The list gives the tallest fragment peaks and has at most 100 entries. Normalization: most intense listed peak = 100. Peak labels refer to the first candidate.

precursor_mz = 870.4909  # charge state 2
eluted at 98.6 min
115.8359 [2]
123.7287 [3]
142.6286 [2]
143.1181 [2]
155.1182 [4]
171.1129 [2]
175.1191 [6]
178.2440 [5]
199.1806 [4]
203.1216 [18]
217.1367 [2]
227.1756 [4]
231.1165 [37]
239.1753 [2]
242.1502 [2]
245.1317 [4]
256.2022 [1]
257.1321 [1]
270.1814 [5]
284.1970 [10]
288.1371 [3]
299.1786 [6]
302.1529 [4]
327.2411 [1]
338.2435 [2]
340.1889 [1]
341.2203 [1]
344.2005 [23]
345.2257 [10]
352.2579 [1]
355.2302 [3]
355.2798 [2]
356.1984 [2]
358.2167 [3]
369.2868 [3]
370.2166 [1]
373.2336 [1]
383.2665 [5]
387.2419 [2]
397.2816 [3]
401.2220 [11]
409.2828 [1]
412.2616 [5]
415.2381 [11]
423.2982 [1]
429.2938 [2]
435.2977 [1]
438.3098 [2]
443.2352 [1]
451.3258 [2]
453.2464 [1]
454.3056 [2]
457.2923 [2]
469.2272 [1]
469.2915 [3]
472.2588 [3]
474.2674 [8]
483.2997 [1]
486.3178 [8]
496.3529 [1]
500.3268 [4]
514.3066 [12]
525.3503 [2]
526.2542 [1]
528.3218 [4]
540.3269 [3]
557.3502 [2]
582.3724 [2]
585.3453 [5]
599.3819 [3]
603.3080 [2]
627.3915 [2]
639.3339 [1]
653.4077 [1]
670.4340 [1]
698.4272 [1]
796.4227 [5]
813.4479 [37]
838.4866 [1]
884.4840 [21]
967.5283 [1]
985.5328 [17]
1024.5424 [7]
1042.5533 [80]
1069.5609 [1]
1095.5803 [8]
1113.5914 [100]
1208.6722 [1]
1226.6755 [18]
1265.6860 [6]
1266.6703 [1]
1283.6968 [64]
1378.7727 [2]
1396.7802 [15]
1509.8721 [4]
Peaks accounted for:
y1: 175.1191
y3: 345.2257
y4: 474.2674
y5: 603.3080
y7: 813.4479
y8: 884.4840
y9: 985.5328
y10: 1042.5533
y11: 1113.5914
y12: 1226.6755
y13: 1283.6968
y14: 1396.7802
y15: 1509.8721
b2: 231.1165
b3: 344.2005
b5: 514.3066
b6: 627.3915
b7: 698.4272
y7-NH3: 796.4227
y9-H2O: 967.5283
y10-H2O: 1024.5424
y11-H2O: 1095.5803
y12-H2O: 1208.6722
y13-H2O: 1265.6860
y13-NH3: 1266.6703
y14-H2O: 1378.7727
b9-H2O: 838.4866
a2: 203.1216
a7: 670.4340
internal LG-CO: 143.1181
internal LG: 171.1129
internal LL-CO: 199.1806
internal ML-CO: 217.1367
internal LL: 227.1756
internal GIA: 242.1502
internal ML: 245.1317
internal LLG: 284.1970
internal PLE: 340.1889
internal MLL: 358.2167
internal LLGI: 397.2816
internal MLLG: 415.2381
internal PLEE: 469.2272
internal PLEEG: 526.2542
internal PLEEGI: 639.3339
Potential peptides:
1) VMLLGIAGTAPLEEGIR	99%
PTMs: none
Share of listed intensity explained: 80%
Backbone bonds with an ion: 13 of 16
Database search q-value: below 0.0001
Residues whose order the peaks leave open: V1-M2, P11-L12, G15-I16

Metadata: Source organism: Moorella thermoacetica ATCC 39073. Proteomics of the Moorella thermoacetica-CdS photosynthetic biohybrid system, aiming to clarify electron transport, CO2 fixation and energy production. Digested with trypsin. Fragmentation was carried out by HCD, with Orbitrap Fusion Lumos as the instrument.